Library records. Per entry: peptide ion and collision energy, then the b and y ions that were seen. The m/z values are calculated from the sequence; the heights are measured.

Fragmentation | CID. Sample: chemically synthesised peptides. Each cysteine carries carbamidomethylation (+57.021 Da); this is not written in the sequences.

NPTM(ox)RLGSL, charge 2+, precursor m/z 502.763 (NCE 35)
212.1030;160 b2, 219.1339;90 y2, 276.1554;70 y3, 313.1506;50 b3, 365.1892;40 b6++, 389.2395;110 y4, 393.7000;50 b7++, 397.2155;470 y7++, 437.2160;370 b8++, 445.7419;1000 y8++,
460.1860;60 b4, 545.3406;120 y5, 616.2872;60 b5, 692.3760;300 y6, 729.3712;150 b6, 786.3927;90 b7, 793.4236;180 y7, 873.4247;30 b8, 890.4764;20 y8

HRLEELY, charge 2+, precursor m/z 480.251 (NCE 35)
182.0812;130 y1, 268.6506;30 b4++, 294.1673;50 b2, 295.1652;70 y2, 389.7140;1000 b6++, 407.2514;20 b3, 424.2078;10 y3, 536.2939;70 b4, 553.2504;20 y4, 665.3365;220 b5,
666.3345;80 y5, 778.4206;290 b6, 822.4356;20 y6

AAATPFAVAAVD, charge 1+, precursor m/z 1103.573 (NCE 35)
630.3246;20 b7, 729.3930;150 b8, 789.4141;120 y8, 800.4301;170 b9, 871.4672;390 b10, 890.4618;40 y9, 961.4989;10 y10, 970.5356;1000 b11

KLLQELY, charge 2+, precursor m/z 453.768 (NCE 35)
182.0812;450 y1, 242.1863;20 b2, 295.1652;60 y2, 355.2704;70 b3, 363.2314;80 b6++, 424.2078;90 y3, 483.3289;100 b4, 552.2664;70 y4, 612.3715;140 b5, 665.3505;40 y5,
725.4556;1000 b6

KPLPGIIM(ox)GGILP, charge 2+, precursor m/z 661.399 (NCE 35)
229.1547;30 y2, 339.2391;60 b3, 547.3256;110 b11++, 603.8676;1000 b12++, 606.3973;20 b6, 719.4814;20 b7, 983.5594;30 y10, 1093.6438;130 b11, 1096.6434;10 y11, 1206.7279;120 b12

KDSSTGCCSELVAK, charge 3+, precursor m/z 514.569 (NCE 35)
147.1128;20 y1, 218.1499;340 y2, 244.1292;40 b2, 280.1761;20 y5++, 288.6348;40 b6++, 317.2183;200 y3, 323.6921;110 y6++, 331.1612;50 b3, 368.6501;370 b7++, 403.7075;430 y7++,
418.1932;40 b4, 430.3024;460 y4, 448.6655;370 b8++, 483.7228;410 y8++, 492.1815;150 b9++, 519.2409;50 b5, 556.7028;150 b10++, 559.3450;310 y5, 562.7574;70 y10++, 576.2624;270 b6,
606.2734;60 y11++, 613.2448;220 b11++, 646.3770;1000 y6, 649.7894;50 y12++, 662.7791;510 b12++, 698.2976;340 b13++, 707.3029;40 y13++, 736.2930;250 b7, 806.4077;820 y7, 896.3237;60 b8,
966.4383;20 y8

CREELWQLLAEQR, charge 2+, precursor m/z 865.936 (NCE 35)
303.1775;190 y2, 317.1390;20 b2, 429.2456;40 y7++, 432.2201;60 y3, 446.1816;20 b3, 501.7267;20 b7++, 503.2572;70 y4, 558.2687;70 b8++, 575.2242;90 b4, 578.8273;10 y9++,
614.8108;40 b9++, 616.3413;100 y5, 643.3486;20 y10++, 650.3293;20 b10++, 688.3083;90 b5, 707.8699;20 y11++, 714.8506;20 b11++, 729.4254;100 y6, 778.8799;50 b12++, 785.9205;30 y12++,
857.4839;1000 y7, 874.3876;60 b6, 1002.4462;80 b7, 1043.5632;170 y8, 1115.5303;70 b8, 1156.6473;220 y9, 1228.6143;90 b9, 1285.6899;80 y10, 1299.6514;80 b10, 1414.7325;130 y11,
1428.6940;250 b11, 1556.7526;60 b12

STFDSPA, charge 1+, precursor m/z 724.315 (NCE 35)
274.1397;40 y3, 389.1667;10 y4, 451.1823;30 b4, 536.2351;50 y5, 538.2144;1000 b5, 635.2672;40 b6

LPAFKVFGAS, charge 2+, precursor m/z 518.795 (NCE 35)
211.1441;50 b2, 282.1812;20 b3, 381.1768;20 y4, 413.7265;10 y8++, 429.2496;30 b4, 462.2529;1000 y9++, 466.2737;80 b9++, 480.2453;10 y5, 557.3446;10 b5, 608.3402;50 y6,
656.4130;20 b6, 755.4086;80 y7, 803.4814;30 b7, 826.4457;190 y8, 860.5029;10 b8, 923.4985;50 y9, 931.5400;30 b9

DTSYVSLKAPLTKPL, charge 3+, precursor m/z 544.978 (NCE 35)
217.0819;70 b2, 229.1547;30 y2, 286.1943;40 y5++, 334.7207;350 y6++, 357.2496;10 y3, 370.2393;70 y7++, 434.2867;30 y8++, 447.7320;50 b8++, 458.2973;40 y4, 467.1772;90 b4,
483.2505;130 b9++, 490.8288;60 y9++, 531.7769;20 b10++, 534.3448;250 y10++, 566.2457;40 b5, 571.3813;30 y5, 583.8790;170 y11++, 588.3190;20 b11++, 665.4106;230 y12++, 668.4341;180 y6,
702.8903;20 b13++, 708.9267;1000 y13++, 739.4713;60 y7, 751.4167;20 b14++, 766.3618;20 b7, 894.4567;20 b8, 965.4938;90 b9